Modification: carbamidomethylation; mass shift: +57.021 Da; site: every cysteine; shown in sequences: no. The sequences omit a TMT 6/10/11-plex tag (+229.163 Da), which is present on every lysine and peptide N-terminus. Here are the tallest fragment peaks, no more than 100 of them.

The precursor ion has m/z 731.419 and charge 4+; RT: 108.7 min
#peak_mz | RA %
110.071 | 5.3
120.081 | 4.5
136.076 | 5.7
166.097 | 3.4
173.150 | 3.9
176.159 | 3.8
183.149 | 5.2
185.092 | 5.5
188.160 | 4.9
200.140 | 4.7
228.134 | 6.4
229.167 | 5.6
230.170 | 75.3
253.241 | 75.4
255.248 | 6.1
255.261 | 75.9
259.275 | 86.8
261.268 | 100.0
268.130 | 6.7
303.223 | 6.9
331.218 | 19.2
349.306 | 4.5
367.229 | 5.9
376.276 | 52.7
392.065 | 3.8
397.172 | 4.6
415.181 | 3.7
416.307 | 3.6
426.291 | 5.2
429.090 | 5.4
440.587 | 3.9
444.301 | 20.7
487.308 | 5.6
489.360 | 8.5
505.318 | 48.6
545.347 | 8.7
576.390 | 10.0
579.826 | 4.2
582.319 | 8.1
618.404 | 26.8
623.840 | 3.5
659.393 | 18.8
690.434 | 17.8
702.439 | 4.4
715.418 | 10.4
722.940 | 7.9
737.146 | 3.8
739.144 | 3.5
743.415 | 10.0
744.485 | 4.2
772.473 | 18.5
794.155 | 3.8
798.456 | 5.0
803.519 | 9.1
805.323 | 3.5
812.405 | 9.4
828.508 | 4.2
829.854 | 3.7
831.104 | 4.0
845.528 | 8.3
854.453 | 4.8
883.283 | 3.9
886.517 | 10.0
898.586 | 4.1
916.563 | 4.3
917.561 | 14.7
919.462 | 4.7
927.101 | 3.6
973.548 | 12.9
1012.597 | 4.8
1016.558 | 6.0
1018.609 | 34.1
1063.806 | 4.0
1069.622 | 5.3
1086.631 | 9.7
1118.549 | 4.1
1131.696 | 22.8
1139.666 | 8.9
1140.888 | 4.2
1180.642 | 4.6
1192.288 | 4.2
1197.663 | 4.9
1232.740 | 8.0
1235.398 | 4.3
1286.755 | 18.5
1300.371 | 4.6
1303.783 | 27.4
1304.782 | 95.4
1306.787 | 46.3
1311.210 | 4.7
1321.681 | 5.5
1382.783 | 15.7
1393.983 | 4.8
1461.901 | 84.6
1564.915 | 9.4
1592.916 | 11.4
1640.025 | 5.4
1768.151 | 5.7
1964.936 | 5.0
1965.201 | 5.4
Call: HSQTEVKNPLPSTEAINLEK
How sure: 99%
Mods: only the fixed ones; Molecular formula: C120[13C]12H219N30[15N]3O40; Calculated monoisotopic mass: 2921.6431 Da; Explained intensity: 21%; Neutral mass: 2921.647 Da; Order taken from the database: S2-Q3, T4-E5, V6-N8, P9-L10, P11-E14, I16-N17
Peak assignments: imm(H) (110.071), tag ion (230.170), b1 (367.229), y1 (376.276), y2-H2O (487.308), y2 (505.318), b3 (582.319), y3 (618.404), y4-NH3 (715.418), b5 (812.405), y5-NH3 (828.508), y5 (845.528), y6 (916.563), b8 (1382.783), a10 (1564.915), b10 (1592.916)

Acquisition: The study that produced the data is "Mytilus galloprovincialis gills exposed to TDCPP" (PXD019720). The analysed material came from Mytilus galloprovincialis. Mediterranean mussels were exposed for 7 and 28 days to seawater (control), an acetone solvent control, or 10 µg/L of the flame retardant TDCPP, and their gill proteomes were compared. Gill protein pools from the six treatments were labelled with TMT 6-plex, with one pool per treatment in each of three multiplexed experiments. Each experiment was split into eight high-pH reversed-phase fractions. Proteins were cut into peptides with trypsin. The spectra were recorded on LTQ Orbitrap Elite.